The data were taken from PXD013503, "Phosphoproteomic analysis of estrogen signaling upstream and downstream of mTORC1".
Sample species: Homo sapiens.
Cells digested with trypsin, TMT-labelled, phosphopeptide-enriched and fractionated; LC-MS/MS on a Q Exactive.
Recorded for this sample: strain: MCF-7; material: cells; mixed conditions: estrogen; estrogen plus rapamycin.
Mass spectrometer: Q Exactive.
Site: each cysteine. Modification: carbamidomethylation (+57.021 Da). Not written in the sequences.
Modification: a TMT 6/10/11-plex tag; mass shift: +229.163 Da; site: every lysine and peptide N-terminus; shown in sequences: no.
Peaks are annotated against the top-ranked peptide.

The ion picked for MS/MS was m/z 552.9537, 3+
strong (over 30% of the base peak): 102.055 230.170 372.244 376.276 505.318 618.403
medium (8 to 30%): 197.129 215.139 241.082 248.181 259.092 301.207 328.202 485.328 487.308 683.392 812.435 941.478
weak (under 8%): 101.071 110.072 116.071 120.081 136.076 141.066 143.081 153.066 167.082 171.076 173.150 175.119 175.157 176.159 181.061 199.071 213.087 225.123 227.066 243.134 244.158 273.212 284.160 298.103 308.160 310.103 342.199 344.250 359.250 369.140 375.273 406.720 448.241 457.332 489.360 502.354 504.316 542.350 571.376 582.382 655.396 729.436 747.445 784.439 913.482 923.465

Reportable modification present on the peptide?
Yes, the peptide bears phosphorylation on S4.

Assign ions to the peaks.
mz,ion
102.055,imm E
215.139,internal-EL-CO
225.123,internal-EL-H2O
230.170,whole tag
241.082,internal-EE-H2O
243.134,internal-EL
244.158,y2-H2O^2+
259.092,internal-EE
273.212,a1
301.207,b1
344.250,a2
359.250,y1-NH3
372.244,b2
376.276,y1
457.332,a3
485.328,b3
487.308,y2-H2O
505.318,y2
618.403,y3
683.392,b5-H3PO4
729.436,y4-H2O
747.445,y4
812.435,b6-H3PO4
941.478,b7-H3PO4

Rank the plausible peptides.
AALS[+79.9663]EEELEK [99%]